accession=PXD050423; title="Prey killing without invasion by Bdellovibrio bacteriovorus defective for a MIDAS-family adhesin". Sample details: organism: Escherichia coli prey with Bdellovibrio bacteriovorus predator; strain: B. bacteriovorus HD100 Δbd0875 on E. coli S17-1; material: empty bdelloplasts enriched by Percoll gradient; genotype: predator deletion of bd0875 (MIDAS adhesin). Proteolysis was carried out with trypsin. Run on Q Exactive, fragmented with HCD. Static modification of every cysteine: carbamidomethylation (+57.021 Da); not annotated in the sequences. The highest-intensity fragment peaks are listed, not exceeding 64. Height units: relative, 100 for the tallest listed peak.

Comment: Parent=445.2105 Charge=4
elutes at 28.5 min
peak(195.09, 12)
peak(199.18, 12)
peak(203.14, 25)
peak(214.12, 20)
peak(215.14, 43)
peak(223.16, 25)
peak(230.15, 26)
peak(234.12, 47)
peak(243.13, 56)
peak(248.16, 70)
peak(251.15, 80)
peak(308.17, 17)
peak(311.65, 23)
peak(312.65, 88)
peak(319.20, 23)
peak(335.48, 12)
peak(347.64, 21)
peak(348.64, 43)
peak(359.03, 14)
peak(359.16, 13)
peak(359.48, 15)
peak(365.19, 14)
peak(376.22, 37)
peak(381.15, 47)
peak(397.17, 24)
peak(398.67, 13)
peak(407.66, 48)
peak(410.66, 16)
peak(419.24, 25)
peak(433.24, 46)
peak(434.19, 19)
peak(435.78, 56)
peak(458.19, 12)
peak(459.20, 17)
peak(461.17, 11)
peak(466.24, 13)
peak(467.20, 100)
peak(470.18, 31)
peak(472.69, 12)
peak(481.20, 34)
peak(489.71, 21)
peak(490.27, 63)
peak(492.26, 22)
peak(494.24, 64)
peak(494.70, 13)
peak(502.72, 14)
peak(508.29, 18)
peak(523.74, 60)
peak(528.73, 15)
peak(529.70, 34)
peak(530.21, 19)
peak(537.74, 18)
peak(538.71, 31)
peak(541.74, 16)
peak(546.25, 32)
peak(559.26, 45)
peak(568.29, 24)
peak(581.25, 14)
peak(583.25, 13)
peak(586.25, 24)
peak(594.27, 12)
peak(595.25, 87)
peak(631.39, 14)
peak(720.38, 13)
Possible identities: unidentified
Observed mass: 1776.813 Da